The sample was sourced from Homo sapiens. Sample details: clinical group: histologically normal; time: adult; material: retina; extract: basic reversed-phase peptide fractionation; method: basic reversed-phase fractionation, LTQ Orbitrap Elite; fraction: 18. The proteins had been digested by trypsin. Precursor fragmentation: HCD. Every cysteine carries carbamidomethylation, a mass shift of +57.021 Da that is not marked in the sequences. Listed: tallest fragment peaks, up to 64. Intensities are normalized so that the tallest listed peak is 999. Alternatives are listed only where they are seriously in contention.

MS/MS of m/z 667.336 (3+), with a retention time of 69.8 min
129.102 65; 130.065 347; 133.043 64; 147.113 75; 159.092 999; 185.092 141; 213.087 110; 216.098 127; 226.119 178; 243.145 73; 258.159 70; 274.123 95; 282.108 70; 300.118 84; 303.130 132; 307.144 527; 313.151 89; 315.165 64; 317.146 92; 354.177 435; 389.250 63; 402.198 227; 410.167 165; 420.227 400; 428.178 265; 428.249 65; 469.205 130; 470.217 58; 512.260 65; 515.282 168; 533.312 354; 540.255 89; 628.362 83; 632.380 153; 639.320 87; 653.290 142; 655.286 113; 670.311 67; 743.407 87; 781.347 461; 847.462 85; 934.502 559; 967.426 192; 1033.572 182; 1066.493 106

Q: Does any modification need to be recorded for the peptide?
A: Nope.

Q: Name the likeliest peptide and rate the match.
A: DPSQPQQWVSSQVLLCK
Chance of being right: 0.99

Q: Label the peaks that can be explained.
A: y1-H2O (129.102), imm(C(cam)) (133.043), y1 (147.113), imm(W) (159.092), a2 (185.092), b2 (213.087), int. SQ (216.098), int. QP (226.119), int. LC (274.123), b3-H2O (282.108), b3 (300.118), int. SSQ (303.130), y2 (307.144), int. PSQ (313.151), int. SQV (315.165), int. QPQ (354.177), int. VSSQ (402.198), b4-H2O (410.167), y3 (420.227), b4 (428.178), int. SQVL (428.249), y4 (533.312), int. PQQW (540.255), y5 (632.380), b6 (653.290), y6-NH3 (743.407), b7 (781.347), y8 (934.502), b8 (967.426), y9 (1033.572), b9 (1066.493)